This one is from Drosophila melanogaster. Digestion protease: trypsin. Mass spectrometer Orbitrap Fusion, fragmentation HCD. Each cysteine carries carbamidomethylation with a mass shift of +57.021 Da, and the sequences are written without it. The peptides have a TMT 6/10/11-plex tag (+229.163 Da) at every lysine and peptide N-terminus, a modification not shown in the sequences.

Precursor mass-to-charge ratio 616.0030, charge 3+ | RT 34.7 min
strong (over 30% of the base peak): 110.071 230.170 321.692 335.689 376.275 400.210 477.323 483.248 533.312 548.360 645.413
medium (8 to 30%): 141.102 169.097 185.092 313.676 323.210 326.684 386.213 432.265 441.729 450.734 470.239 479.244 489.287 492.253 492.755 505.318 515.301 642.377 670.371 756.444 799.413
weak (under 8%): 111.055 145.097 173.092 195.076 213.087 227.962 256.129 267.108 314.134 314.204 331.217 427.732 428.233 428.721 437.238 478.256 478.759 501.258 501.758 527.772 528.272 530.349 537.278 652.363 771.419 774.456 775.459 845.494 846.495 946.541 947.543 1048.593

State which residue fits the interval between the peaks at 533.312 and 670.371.
That is a gap of 137.059, so it matches histidine (H) (residue mass 137.059).

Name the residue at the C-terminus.
K, lysine.

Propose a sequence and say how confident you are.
{"TTTHETTAEPATK": 0.99}

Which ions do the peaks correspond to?
376.275 [y1] | 477.323 [y2] | 548.360 [y3] | 645.413 [y4] | 323.210 [y4 2+] | 774.456 [y5] | 845.494 [y6] | 946.541 [y7] | 331.217 [b1] | 432.265 [b2] | 533.312 [b3] | 670.371 [b4] | 335.689 [b4 2+] | 799.413 [b5] | 400.210 [b5 2+] | 450.734 [b6 2+] | 501.258 [b7 2+] | 530.349 [y3-H2O] | 314.204 [y4-H2O 2+] | 756.444 [y5-H2O] | 515.301 [b3-H2O] | 652.363 [b4-H2O] | 326.684 [b4-H2O 2+] | 441.729 [b6-H2O 2+] | 492.253 [b7-H2O 2+] | 527.772 [b8-H2O 2+] | 505.318 [a3] | 642.377 [a4] | 771.419 [a5] | 141.102 [internal PA-CO] | 145.097 [internal TA-CO] | 169.097 [internal PA] | 173.092 [internal TA] | 267.108 [internal HE] | 110.071 [immonium H] | 230.170 [tag ion] | 846.495 [y6 isotope] | 947.543 [y7 isotope]

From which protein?
Mucin 30E (Muc30E, Q7KTF6), residues 218 to 230.

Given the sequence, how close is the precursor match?
The computed m/z is 616.0035; the error is therefore -0.7 ppm.

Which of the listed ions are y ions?
y1, y2, y3, y4, y5, y6 and y7.

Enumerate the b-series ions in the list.
b1, b2, b3, b4, b5, b6 and b7.